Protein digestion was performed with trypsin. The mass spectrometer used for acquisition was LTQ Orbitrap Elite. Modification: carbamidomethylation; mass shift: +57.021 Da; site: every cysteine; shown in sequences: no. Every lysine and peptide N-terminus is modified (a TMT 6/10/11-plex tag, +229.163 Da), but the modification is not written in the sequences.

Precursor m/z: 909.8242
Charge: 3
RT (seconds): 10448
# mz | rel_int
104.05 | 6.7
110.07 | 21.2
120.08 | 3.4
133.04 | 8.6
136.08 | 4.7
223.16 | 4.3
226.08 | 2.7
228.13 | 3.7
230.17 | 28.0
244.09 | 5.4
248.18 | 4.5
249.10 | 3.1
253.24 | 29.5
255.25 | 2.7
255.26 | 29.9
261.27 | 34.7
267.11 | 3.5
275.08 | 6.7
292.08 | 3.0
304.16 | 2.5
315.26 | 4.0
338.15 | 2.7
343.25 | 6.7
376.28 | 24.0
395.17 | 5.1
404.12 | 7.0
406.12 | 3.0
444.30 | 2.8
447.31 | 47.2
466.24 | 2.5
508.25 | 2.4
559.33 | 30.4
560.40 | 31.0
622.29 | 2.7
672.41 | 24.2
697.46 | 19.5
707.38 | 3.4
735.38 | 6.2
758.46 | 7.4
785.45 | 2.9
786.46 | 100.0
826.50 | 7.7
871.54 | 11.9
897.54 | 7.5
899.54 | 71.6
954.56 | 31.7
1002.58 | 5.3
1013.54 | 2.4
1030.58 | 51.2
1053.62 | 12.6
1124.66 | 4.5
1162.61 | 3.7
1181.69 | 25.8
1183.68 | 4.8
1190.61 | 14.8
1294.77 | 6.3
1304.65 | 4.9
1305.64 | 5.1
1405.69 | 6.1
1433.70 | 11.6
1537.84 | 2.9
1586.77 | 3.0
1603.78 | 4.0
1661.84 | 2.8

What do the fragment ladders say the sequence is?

Neutral precursor mass: 2726.451 Da, from m/z 909.8242 at charge 3+.

Starting from water plus a proton (19.018), the y series reads from the C-terminus:
y1 376.28: +357.26 = K(+229.16)
y2 447.31: +71.03 = A
y3 560.40: +113.09 = L/I
y4 697.46: +137.06 = H
y5 826.50: +129.04 = E
y6 897.54: +71.04 = A
y7 954.56: +57.02 = G
y8 1053.62: +99.06 = V
y9 1124.66: +71.04 = A
y10 1181.69: +57.03 = G
y11 1294.77: +113.08 = L/I
y13 1537.84: +243.07 = tentatively D + Q, or E + N, order unknown
From the final y ion to the whole peptide (MH+): 1189.62 = an unassigned stretch

The b-ion series, read from the N-terminus, with a start of 1.007 (one proton):
b1 343.25: +342.24 = L/I with the terminal +229.16
b2 444.30: +101.05 = T
b3 559.33: +115.03 = D
b4 672.41: +113.08 = L/I
b5 786.46: +114.05 = N
b6 899.54: +113.08 = L/I
b7 1030.58: +131.04 = M
b8 1190.61: +160.03 = C(+57.02)
b9 1304.65: +114.04 = N
b10 1433.70: +129.05 = E

Sequence matched: LTDLNLMCNEIGAVGAEHIAK (theoretical mass 2726.450 Da). The mass differences alone cannot distinguish L from I.

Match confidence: 99%
Marked peaks:
104.05 imm(M)
110.07 imm(H)
133.04 imm(C(cam))
226.08 int(NE-H2O)
228.13 int(LN)
230.17 cleaved tag
244.09 int(NE)
249.10 int(EH-H2O)
267.11 int(EH)
275.08 int(CN)
292.08 int(MC)
315.26 a1
338.15 int(AEH)
343.25 b1
376.28 y1
395.17 int(GAEH)
404.12 int(CNE)
406.12 int(MCN)
444.30 b2
447.31 y2
559.33 b3
560.40 y3
672.41 b4
697.46 y4
758.46 a5
786.46 b5
826.50 y5
871.54 a6
897.54 y6
899.54 b6
954.56 y7
1002.58 a7
1030.58 b7
1053.62 y8
1124.66 y9
1162.61 a8
1181.69 y10
1190.61 b8
1294.77 y11
1304.65 b9
1305.64 b9 M+1
1433.70 b10
1537.84 y13
1586.77 b12-NH3